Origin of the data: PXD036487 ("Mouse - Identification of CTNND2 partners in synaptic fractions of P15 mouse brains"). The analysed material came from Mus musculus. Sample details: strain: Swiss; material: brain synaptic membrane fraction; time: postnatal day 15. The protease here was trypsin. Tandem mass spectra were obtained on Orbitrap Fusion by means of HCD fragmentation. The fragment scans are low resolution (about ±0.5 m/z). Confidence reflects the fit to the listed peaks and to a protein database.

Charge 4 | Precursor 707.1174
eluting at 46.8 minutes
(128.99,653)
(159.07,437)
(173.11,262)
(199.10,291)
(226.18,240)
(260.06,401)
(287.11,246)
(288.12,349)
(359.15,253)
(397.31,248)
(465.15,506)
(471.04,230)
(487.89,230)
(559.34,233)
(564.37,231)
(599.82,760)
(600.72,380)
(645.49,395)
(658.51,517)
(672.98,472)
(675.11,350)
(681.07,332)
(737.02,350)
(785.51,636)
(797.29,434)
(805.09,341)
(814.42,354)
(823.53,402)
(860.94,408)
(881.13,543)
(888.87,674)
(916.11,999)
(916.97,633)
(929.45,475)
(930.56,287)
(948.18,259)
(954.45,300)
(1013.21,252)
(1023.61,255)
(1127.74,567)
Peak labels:
359.15,y3 +PDK
929.45,y8
1127.74,y10 +PT
564.37,y10²⁺
599.82,y11²⁺ +A
159.07,b2 +TG
287.11,b3 +Q
658.51,b14²⁺
814.42,b17²⁺ +SPQ
397.31,b5-H2O
823.53,y24³⁺ or b25³⁺
930.56,y8+i
What it could be:
1. TGQAGSLSGSPKPFSPQAPTPIMTKPDK, probability 0.90
PTMs: none
Mass error: -0.9 ppm
Share of listed intensity explained: 30%
Cleavages seen: 7 of 27
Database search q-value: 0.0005
Protein match: Protein kinase C binding protein 1 (Zmynd8, Q80Y82)
Protein's organism: Mus musculus
Observed mass: 2824.440 Da